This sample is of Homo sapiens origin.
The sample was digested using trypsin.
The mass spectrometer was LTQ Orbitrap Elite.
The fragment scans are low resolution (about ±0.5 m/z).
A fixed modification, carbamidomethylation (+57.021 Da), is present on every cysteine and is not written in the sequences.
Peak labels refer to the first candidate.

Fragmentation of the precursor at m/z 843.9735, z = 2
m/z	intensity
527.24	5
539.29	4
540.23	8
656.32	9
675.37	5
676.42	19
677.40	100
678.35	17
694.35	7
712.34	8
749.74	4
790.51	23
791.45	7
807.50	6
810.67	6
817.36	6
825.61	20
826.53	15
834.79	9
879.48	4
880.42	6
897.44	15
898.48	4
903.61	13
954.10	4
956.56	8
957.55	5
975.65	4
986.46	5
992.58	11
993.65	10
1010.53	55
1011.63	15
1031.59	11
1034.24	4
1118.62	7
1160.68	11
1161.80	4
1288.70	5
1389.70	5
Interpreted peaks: 527.24 (b(5)+), 656.32 (b(6)+), 677.40 (y(6)+), 678.35 (y(6)+ isotope), 790.51 (y(7)+), 791.45 (y(7)+ isotope), 834.79 (precursor-H2O++), 879.48 (b(8)-H2O+), 880.42 (b(8)-NH3+), 897.44 (b(8)+), 898.48 (b(8)+ isotope), 903.61 (y(8)+), 992.58 (b(9)-H2O+), 1010.53 (b(9)+), 1011.63 (b(9)+ isotope), 1031.59 (y(9)+), 1160.68 (y(10)+), 1161.80 (y(10)+ isotope), 1288.70 (y(11)+), 1389.70 (y(12)+)
Suggested sequence: SPLTQEQLIPNLAMK(+4.03)
Estimated probability: 99%
Modified residues: a SILAC label on K15 | Elemental formula: C74H123[2H]4N19O23S | Mass error: +0.0 ppm | Share of listed intensity explained: 68% | From protein: E3 ubiquitin-protein ligase CHIP (STUB1, Q9UNE7) | Organism: Homo sapiens | Order not fixed by the main ion series: S1-L3, P10-K15